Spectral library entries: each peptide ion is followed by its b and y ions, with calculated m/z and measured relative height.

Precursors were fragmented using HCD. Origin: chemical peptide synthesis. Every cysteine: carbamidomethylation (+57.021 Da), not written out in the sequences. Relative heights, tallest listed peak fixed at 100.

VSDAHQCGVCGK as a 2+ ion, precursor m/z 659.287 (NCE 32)
147.113	24	y1+
187.108	12	b2+
204.134	60	y2+
302.135	29	b3+
364.165	79	y3+
473.205	59	y8++
508.724	80	y9++
510.231	27	b5+
520.255	24	y5+
566.237	45	y10++
609.753	100	y11++
638.289	31	b6+
680.285	59	y6+
798.320	8	b7+
808.344	48	y7+
855.341	26	b8+
945.403	40	y8+
954.410	37	b9+
1016.440	15	y9+
1114.440	16	b10+
1131.467	11	y10+
1171.462	8	b11+

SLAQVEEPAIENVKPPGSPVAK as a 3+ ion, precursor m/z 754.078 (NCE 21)
201.123	22	b2+
272.160	12	b3+
400.219	20	b4+
499.287	22	b5+
547.322	1	y11++
611.843	3	y12++
628.330	5	b6+
668.385	1	y13++
752.430	56	y8+
754.901	10	b14++
757.373	6	b7+
816.951	24	y16++
880.525	1	y9+
881.473	100	y17++
931.007	60	y18++
995.036	13	y19++
1022.042	1	b20++
1030.555	14	y20++

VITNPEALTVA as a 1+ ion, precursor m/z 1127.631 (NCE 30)
189.123	8	y2+
213.160	47	b2+
314.207	19	b3+
428.250	41	b4+
654.346	25	b6+
700.388	44	y7+
725.383	100	b7+
838.467	32	b8+
939.515	15	b9+
1038.583	11	b10+

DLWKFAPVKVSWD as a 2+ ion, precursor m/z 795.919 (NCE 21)
229.118	7	b2+
320.124	32	y2+
407.156	32	y3+
415.198	41	b3+
506.225	14	y4+
543.293	18	b4+
588.824	23	y10++
592.845	26	b10++
634.320	17	y5+
636.361	23	b11++
681.864	40	y11++
690.361	33	b5+
729.401	59	b12++
738.406	40	y12++
761.398	100	b6+
830.441	84	y7+
901.478	41	y8+
957.519	16	b8+
1048.546	52	y9+
1085.614	15	b9+
1176.641	10	y10+
1184.683	22	b10+
1271.715	15	b11+

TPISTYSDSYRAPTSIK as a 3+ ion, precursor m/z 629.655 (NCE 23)
147.113	5	y1+
199.108	14	b2+
312.192	14	b3+
399.224	5	b4+
500.271	10	b5+
511.785	12	y9++
612.815	6	y11++
694.346	15	y12++
744.870	30	y13++
770.868	2	b14++
788.386	100	y14++
814.384	3	b15++
844.928	55	y15++
865.394	2	b8+
870.926	1	b16++
893.455	6	y16++

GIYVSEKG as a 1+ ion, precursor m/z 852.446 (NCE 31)
171.113	7	b2+
204.134	32	y2+
333.177	10	y3+
334.176	100	b3+
420.209	50	y4+
433.245	17	b4+
519.277	23	y5+
520.277	10	b5+
649.319	6	b6+
682.341	20	y6+

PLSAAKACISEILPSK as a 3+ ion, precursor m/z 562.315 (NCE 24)
147.113	1	y1+
211.144	20	b2+
298.176	3	b3+
331.198	14	y3+
400.210	2	b8++
444.282	3	y4+
456.752	2	b9++
564.790	4	b11++
621.332	5	b12++
623.347	2	y11++
658.866	5	y12++
677.874	1	b13++
686.408	3	y6+
694.384	8	y13++
737.900	100	y14++
773.440	8	y7+
794.442	22	y15++
799.413	2	b8+
886.524	2	y8+
1046.555	2	y9+
1117.592	3	y10+
1128.572	1	b11+

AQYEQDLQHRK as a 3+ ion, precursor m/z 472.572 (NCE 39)
147.113	22	y1+
200.103	66	b2+
220.640	7	y3++
303.214	41	y2+
341.211	20	y5++
398.725	9	y6++
440.273	92	y3+
462.754	13	y7++
527.275	26	y8++
568.331	84	y4+
608.807	20	y9++
681.415	97	y5+
796.442	100	y6+
924.501	69	y7+
1053.544	29	y8+

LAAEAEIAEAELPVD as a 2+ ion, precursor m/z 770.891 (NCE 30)
134.045	1	y1+
185.128	4	b2+
233.113	11	y2+
256.166	3	b3+
330.166	100	y3+
385.208	6	b4+
443.250	9	y4+
456.245	4	b5+
585.288	20	b6+
698.372	17	b7+
769.409	11	b8+
898.452	13	b9+
969.489	11	b10+
1098.531	14	b11+
1211.615	4	b12+

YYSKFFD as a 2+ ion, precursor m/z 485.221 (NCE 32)
134.045	21	y1+
281.113	22	y2+
327.134	14	b2+
428.182	21	y3+
556.277	31	y4+
643.309	100	y5+
689.329	8	b5+
806.372	37	y6+
836.398	2	b6+